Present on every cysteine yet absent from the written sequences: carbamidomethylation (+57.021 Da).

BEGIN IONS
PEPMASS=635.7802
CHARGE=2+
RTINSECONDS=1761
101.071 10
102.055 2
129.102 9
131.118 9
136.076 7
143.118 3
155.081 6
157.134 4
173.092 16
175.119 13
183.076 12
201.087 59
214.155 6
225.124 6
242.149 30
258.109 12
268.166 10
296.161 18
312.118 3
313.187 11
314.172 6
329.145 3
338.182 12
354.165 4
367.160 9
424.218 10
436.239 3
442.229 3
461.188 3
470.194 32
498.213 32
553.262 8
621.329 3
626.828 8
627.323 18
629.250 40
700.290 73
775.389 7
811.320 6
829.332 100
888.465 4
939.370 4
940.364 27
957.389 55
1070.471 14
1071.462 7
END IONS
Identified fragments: {"y1": 175.119, "y2": 338.182, "y3": 498.213, "y4": 629.250, "y5": 700.290, "y6": 829.332, "y7": 957.389, "y8": 1070.471, "b2": 201.087, "b3": 314.172, "b4": 442.229, "y6-H2O": 811.320, "y7-NH3": 940.364, "y7-H2O++": 470.194, "b2-H2O": 183.076, "b3-H2O": 296.161, "b4-H2O": 424.218, "b5-H2O": 553.262, "a1": 102.055, "a2": 173.092, "int(LQ-CO)": 214.155, "int(LQ)": 242.149, "int(QE)": 258.109, "int(ALQ)": 313.187, "int(QEA)": 329.145, "Q immonium": 101.071, "Y immonium": 136.076}
Putative peptide: EALQEAMCYR
ID confidence: 0.99
Alternative assignments: -
Modified residues: only the fixed ones
Intensity explained: 84%
Cleavages seen: 8 of 9
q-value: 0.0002
Protein: Myosin F (BN1205_029490, B9QML2)
Location: 445-454
Taxon: Toxoplasma gondii
Observed mass: 1269.546 Da
Order not shown by the fragments: E1-A2

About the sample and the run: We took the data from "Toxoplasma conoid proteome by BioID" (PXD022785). The sample under study is from Toxoplasma gondii RH. Sample details: strain: RH Δku80 TATi; material: tachyzoites; treatment: biotin; dose: 150 µM; time: 24 h; medium: ED1 medium in human foreskin fibroblasts; extract: streptavidin pulldown. Proteins were subjected to digestion with trypsin. The instrument in this experiment was Q Exactive.